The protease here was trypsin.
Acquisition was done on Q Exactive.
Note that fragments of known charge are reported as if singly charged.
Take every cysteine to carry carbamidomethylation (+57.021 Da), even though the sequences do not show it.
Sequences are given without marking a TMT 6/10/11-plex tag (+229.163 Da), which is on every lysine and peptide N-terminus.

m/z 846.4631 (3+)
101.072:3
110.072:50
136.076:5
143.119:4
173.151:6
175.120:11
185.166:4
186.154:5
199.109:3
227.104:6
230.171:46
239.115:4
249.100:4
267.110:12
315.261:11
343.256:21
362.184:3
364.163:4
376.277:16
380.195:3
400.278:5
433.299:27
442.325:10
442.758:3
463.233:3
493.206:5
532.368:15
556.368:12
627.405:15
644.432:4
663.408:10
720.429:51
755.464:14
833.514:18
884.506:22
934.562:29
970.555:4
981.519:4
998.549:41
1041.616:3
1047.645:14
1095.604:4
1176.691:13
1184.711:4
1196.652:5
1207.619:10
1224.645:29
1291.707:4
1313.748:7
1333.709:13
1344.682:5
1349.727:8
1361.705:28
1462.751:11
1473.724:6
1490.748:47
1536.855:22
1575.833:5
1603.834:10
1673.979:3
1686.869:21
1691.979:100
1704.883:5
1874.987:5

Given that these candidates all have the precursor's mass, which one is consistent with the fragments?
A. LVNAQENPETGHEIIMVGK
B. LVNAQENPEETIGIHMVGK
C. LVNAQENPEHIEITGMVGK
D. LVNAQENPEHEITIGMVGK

Choose D, LVNAQENPEHEITIGMVGK. Matches among the b and y ions: 15 for A, 17 for B, 20 for C and 24 for D.

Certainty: near certain, 99%
Labelled peaks: immonium Q (101.072), immonium H (110.072), PE-CO internal (199.109), PE internal (227.104), intact tag (230.171), EH-CO internal (239.115), EH-H2O internal (249.100), EH internal (267.110), a1 (315.261), b1 (343.256), HEI-H2O internal (362.184), PEH internal (364.163), y1 (376.277), HEI internal (380.195), y2 (433.299), b2 (442.325), PEHE internal (493.206), y3 (532.368), b3 (556.368), b4 (627.405), y4 (663.408), y5 (720.429), b5 (755.464), y6 (833.514), b6 (884.506), y7 (934.562), a7 (970.555), b7-NH3 (981.519), b7 (998.549), y8 (1047.645), b8 (1095.604), y9 (1176.691), a9 (1196.652), b9-NH3 (1207.619), b9 (1224.645), y10 (1313.748), a10 (1333.709), b10-NH3 (1344.682), b10 (1361.705), a11 (1462.751), b11-NH3 (1473.724), b11 (1490.748), a12 (1575.833), b12 (1603.834), b13-H2O (1686.869), b13 (1704.883), b15 (1874.987)